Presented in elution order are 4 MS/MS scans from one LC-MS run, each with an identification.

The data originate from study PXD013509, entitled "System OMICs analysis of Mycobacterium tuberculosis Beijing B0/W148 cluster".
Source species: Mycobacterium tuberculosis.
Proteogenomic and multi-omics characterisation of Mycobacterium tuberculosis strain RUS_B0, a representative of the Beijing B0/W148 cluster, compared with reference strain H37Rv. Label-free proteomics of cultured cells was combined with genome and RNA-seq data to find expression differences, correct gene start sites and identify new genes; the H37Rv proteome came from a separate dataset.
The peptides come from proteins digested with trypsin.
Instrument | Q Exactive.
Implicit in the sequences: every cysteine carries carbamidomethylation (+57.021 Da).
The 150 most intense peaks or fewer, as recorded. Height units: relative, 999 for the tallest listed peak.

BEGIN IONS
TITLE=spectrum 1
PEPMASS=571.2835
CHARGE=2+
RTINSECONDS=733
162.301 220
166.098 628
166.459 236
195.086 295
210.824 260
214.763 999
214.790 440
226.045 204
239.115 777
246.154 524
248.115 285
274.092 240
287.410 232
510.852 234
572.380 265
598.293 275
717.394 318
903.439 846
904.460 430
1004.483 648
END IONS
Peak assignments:
y9	903.439
b2	239.115
y10	1004.483
y2	246.154
y7	717.394
Candidates:
#1 HTADATVAEAR (confidence 90%)

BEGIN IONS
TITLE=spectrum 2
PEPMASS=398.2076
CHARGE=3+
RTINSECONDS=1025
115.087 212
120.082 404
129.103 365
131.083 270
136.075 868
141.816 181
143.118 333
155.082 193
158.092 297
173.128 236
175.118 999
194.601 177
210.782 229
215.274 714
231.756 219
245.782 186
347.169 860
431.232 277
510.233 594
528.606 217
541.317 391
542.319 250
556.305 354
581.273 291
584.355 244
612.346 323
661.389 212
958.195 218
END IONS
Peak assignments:
y1	175.118
imm Y	136.075
y3	347.169
y4	510.233
b5	541.317
b6	612.346
y1-NH3	158.092
y5	581.273
b5 13C	542.319
a6	584.355
Candidates:
#1 ARELAAAYGDR (confidence 99%)

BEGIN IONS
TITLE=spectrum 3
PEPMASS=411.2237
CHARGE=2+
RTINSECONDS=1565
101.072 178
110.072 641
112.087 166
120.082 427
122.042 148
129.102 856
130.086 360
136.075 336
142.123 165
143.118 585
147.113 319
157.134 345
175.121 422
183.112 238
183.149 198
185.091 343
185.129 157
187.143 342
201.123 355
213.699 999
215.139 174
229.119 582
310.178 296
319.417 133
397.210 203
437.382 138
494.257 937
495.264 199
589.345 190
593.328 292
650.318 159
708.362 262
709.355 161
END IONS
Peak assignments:
y4	494.257
y1-H2O	129.102
b2	229.119
y1-NH3	130.086
a2	201.123
imm Y	136.075
y1	147.113
y2	310.178
y5	593.328
y6	708.362
y3	397.210
y4 13C	495.264
Candidates:
#1 LDVPSYK (confidence 99%)

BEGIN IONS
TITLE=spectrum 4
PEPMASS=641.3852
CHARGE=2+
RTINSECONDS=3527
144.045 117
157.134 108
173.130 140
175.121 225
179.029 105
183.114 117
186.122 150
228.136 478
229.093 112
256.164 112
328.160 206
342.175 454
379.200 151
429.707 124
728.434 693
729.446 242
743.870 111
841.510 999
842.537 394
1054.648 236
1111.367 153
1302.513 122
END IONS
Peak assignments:
y8	841.510
y7	728.434
b2	228.136
b3	342.175
y10	1054.648
y1	175.121
int NNV	328.160
int NN	229.093
Candidates:
#1 INNVLGQALLAR (confidence 90%)